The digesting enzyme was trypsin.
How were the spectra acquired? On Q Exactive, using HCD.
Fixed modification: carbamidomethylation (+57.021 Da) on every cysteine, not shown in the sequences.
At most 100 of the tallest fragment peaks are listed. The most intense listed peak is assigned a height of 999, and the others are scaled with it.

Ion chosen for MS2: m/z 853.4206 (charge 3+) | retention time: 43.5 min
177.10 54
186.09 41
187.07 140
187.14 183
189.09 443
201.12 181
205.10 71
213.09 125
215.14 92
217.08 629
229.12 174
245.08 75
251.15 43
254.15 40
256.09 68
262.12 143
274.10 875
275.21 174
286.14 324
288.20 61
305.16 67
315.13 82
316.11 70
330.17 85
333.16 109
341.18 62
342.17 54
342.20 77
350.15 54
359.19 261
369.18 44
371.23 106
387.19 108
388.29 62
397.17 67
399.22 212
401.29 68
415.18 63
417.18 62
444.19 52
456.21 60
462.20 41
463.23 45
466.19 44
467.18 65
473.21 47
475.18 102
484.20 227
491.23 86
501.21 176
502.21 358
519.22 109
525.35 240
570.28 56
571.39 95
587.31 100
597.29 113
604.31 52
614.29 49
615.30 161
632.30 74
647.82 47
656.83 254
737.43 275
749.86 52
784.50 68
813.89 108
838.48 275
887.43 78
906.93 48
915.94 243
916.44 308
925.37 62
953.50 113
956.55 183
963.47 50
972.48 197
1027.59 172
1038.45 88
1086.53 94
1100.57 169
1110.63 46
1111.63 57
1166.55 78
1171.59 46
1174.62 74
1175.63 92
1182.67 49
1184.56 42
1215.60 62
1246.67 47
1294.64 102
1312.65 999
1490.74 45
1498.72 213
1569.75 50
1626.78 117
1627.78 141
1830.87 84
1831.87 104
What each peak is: y2 275.21, y3 388.29, y4 525.35, y6 737.43, y7 838.48, y8 953.50, y9 1100.57, y10 1215.60, y11 1312.65, y11(2+) 656.83, y13 1498.72, y13(2+) 749.86, y14 1569.75, y15 1626.78, y15(2+) 813.89, y16(2+) 887.43, y17 1830.87, y17(2+) 915.94, y18(2+) 972.48, y20(2+) 1086.53, y22(2+) 1171.59, b2 217.08, b3 274.10, b4 387.19, b5 502.21, b6 615.30, y11-H2O 1294.64, y11-H2O(2+) 647.82, y17-H2O(2+) 906.93, y18-H2O(2+) 963.47, b3-H2O 256.09, b4-H2O 369.18, b5-H2O 484.20, b6-H2O 597.29, a2 189.09, a4 359.19, a6 587.31, int. GF-CO 177.10, int. GAG 186.09, int. EG 187.07, int. ID-CO 201.12, int. GF 205.10, int. PD 213.09, int. ID 229.12, int. HI 251.15, int. GFG 262.12, int. GID 286.14, int. GAGE 315.13, int. GFGA 333.16, int. IDI 342.20, int. PDH 350.15, int. GIDI 399.22, int. EGID 415.18, int. PDHI 463.23, int. PDFD 475.18, y17(2+) isotope 916.44, y15 isotope 1627.78, y17 isotope 1831.87
Potential peptides:
* SEGIDIIGFGAGEPDFDTPDHIKK [very high]
Formula: C114H172N28O39; Error: +2.5 ppm; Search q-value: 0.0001; Taxon: Acetivibrio thermocellus; Precursor neutral mass: 2557.240 Da
Likely also present: TLDEAM(ox)AGDNVGLLLR/2 at m/z 852.44, with b2 215.14, y2 288.20, b3 330.17, y3 401.29, y5 571.39, y7 784.50, y9 956.55, y10 1027.59, y11 1174.62